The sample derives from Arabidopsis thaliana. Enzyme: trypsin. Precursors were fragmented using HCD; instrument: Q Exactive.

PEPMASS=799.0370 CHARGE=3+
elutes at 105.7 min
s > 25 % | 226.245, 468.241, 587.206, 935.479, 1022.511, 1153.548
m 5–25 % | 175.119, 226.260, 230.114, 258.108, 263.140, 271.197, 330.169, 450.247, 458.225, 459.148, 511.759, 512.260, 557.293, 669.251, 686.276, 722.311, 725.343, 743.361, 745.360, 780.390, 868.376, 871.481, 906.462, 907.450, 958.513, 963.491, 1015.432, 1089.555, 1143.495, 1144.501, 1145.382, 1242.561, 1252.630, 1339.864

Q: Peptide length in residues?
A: Peptide length = 20 residues.

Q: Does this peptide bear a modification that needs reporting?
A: Affirmative: oxidation on M16.

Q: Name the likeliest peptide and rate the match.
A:
1. DDNNQVSLEQVMSPIM(ox)QQFR, confident, 99%

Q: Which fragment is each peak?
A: 175.119 (y(1)), 450.247 (y(3)), 725.343 (y(5)), 935.479 (y(7)), 468.241 (y(7)²⁺), 1022.511 (y(8)), 511.759 (y(8)²⁺), 1153.548 (y(9)), 1252.630 (y(10)), 459.148 (b(4)), 587.206 (b(5)), 686.276 (b(6)), 1015.432 (b(9)), 1143.495 (b(10)), 1242.561 (b(11)), 871.481 (y(7)-CH4SO), 958.513 (y(8)-CH4SO), 1089.555 (y(9)-CH4SO), 669.251 (b(6)-NH3), 868.376 (b(8)-H2O), 230.114 (internal-EQ-CO), 258.108 (internal-EQ), 330.169 (internal-SLE), 458.225 (internal-SLEQ), 512.260 (y(8)²⁺ 13C), 1144.501 (b(10) 13C)

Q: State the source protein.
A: Mitochondrial Rho GTPase 1 (MIRO1, Q8RXF8), residues 134 to 153 (not unique: other genes encoding it, 2).

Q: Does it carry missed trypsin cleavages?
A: Missed cleavages: none.

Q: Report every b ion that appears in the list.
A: b4, b5, b6, b9, b10 and b11.

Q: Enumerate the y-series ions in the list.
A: y1, y3, y5, y7, y8, y9 and y10.